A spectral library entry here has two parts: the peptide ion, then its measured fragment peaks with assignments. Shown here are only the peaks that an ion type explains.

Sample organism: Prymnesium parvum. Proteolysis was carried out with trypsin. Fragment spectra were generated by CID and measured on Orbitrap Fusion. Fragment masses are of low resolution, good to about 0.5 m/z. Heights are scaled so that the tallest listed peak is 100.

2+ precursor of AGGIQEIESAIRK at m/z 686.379
299.2,15 (b4); 303.3,35 (y2); 427.2,32 (b5); 487.3,20 (y4); 539.3,28 (b6-17); 540.3,12 (b6-17 13C);
556.3,37 (b6); 574.4,79 (y5); 575.2,13 (y5 13C); 622.4,30 (y11^2); 651.1,16 (y12^2); 669.3,47 (b7);
677.3,44 (p-18^2); 703.4,100 (y6); 704.4,21 (y6 13C); 798.5,23 (b8 or y7-18); 816.5,77 (y7); 817.6,27 (y7 13C);
927.5,15 (y8-18); 945.4,63 (y8); 946.5,22 (y8 13C); 1056.5,12 (y9-17); 1073.6,52 (y9); 1074.6,22 (y9 13C);
1225.7,18 (b12); 1243.7,15 (y11)
Chance of being right: 0.99

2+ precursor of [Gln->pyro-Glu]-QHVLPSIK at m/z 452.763
147.1,2 (y1); 221.2,10 (a2); 242.2,4 (y2-18); 249.1,38 (b2); 320.2,6 (a3); 347.3,4 (y3);
348.2,78 (b3); 426.3,3 (y4-18); 433.2,18 (a4); 443.2,11 (b4-18); 443.7,13 (p-18^2); 444.3,100 (y4);
445.2,2 (y4 13C); 461.2,24 (b4); 539.4,2 (y5-18); 557.4,42 (y5); 656.4,26 (y6); 740.4,3 (b7-18)
Chance of being right: 0.99